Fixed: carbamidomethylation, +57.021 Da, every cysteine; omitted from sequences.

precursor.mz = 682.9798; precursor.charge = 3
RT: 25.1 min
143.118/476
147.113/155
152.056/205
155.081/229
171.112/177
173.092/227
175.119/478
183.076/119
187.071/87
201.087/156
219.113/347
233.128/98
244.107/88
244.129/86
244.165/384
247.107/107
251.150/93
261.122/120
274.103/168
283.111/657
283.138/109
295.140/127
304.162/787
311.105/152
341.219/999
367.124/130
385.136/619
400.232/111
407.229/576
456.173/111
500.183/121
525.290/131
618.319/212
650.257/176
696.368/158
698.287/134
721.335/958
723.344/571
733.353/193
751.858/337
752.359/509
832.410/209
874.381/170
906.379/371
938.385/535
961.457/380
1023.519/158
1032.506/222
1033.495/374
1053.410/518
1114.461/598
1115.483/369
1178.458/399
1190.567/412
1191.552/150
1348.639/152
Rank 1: EASDAAGPSAGTAEVDAKDER
How sure: near certain, 99%
Monoisotopic mass: 2045.9138 Da
Share of listed intensity explained: 35%
Bond coverage: 12 of 20
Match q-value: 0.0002
Observed mass: 2045.918 Da
Annotation: 175.119 [y1], 304.162 [y2], 618.319 [y5], 733.353 [y6], 832.410 [y7], 961.457 [y8], 1032.506 [y9], 1190.567 [y11], 1348.639 [y13], 723.344 [y14²⁺], 751.858 [y15²⁺], 201.087 [b2], 183.076 [b2-H2O], 385.136 [b4-H2O], 456.173 [b5-H2O], 173.092 [a2], 274.103 [int. ASD], 752.359 [y15²⁺ isotope]
Likely co-fragmented peptide: M(+15.99)YDGCPGCPYK (2+, m/z 682.26): 147.113 [y1], 311.105 [b2], 407.229 [y3], 721.335 [y6], 938.385 [y8], 1053.410 [y9]

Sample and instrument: The material is from Phaeocystis antarctica. The digesting enzyme was trypsin. Spectra were acquired on Q Exactive.